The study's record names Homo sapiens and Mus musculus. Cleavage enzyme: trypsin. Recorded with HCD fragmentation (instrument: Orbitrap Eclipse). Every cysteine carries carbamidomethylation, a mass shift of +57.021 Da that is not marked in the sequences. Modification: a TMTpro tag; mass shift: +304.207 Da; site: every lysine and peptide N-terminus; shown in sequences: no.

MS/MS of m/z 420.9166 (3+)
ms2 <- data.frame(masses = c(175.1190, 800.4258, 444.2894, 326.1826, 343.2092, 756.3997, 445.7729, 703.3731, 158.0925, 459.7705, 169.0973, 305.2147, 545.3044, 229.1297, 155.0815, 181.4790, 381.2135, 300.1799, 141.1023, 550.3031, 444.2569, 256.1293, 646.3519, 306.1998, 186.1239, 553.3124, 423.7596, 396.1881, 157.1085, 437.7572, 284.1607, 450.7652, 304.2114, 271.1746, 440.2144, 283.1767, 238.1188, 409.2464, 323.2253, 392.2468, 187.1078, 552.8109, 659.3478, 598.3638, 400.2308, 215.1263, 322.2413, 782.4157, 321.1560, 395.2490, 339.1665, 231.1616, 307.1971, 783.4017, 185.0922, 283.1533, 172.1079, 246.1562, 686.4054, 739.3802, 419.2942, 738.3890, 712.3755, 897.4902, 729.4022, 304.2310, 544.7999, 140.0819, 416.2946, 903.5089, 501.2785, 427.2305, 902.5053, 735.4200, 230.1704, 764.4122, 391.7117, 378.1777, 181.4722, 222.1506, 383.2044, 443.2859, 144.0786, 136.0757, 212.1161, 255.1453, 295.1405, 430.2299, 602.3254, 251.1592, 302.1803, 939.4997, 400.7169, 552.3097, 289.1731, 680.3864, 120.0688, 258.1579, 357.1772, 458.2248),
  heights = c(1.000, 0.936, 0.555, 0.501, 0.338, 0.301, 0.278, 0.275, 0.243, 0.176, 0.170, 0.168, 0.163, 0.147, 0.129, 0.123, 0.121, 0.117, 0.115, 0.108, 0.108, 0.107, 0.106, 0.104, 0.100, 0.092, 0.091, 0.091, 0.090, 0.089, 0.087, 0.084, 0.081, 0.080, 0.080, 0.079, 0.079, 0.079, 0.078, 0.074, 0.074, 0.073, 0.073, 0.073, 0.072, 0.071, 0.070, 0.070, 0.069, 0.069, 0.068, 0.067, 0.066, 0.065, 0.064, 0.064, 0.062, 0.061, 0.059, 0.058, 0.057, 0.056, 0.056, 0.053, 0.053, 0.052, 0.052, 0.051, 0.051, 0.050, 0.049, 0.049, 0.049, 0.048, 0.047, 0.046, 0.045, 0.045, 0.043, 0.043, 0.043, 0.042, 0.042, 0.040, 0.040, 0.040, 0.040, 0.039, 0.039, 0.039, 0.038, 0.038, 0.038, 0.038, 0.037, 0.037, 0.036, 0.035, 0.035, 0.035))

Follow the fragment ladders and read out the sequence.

The neutral mass of the precursor (m/z 420.9166, 3+) is 1259.728 Da.

From the C-terminus, the y series, with water plus one proton (19.018) as its origin:
y1 175.1190: +156.1012 = R
y2 246.1562: +71.0372 = A
y3 343.2092: +97.0530 = P
y4 444.2569: +101.0477 = T
y5 545.3044: +101.0475 = T
y6 646.3519: +101.0475 = T
y7 703.3731: +57.0212 = G
y8 800.4258: +97.0527 = P
Step from the final y ion to the whole peptide (MH+): 460.31 = R with the terminal +304.21

Answer: the peptide is RPGTTTPAR, with calculated mass 1259.727 Da.

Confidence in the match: very high
Matched peaks:
mz,ion
141.1023,internal PA-CO
155.0815,internal PG
157.1085,y1-H2O
158.0925,y1-NH3
169.0973,internal PA
172.1079,y3²⁺
175.1190,y1
229.1297,y2-NH3
231.1616,b1²⁺
238.1188,internal PGT-H2O
246.1562,y2
256.1293,internal PGT
271.1746,b2-NH3²⁺
305.2147,whole tag
326.1826,y3-NH3
343.2092,y3
357.1772,internal PGTT
391.7117,y8-H2O²⁺
400.7169,y8²⁺
409.2464,b5²⁺
427.2305,y4-NH3
444.2569,y4
450.7652,b6-H2O²⁺
458.2248,internal PGTTT
459.7705,b6²⁺
545.3044,y5
598.3638,b3-NH3
646.3519,y6
703.3731,y7
782.4157,y8-H2O
783.4017,y8-NH3
800.4258,y8